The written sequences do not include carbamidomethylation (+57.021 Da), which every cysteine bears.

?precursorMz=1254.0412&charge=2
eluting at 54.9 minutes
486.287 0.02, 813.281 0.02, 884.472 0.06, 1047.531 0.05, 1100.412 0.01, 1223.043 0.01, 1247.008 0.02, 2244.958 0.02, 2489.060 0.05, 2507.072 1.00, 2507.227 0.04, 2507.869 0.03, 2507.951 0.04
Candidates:
* VYCNM(+15.99)ETGETCVYPTEAEIPK (probable)
PTMs: oxidation on M5
Error: -0.9 ppm
Intensity explained: 86%
Bond coverage: 6 of 20
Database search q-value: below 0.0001
Residues the ladder does not order: V1-Y2, C3-E6, T7-E9, T10-V12, P14-A17, E18-K21
Annotated peaks:
mz,ion
2507.072,precursor
884.472,y8
1047.531,y9
486.287,y4
813.281,b6
2244.958,y19
1100.412,b9

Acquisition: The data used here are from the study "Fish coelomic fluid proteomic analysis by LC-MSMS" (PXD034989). For digestion, trypsin was used. MS instrument: timsTOF Pro.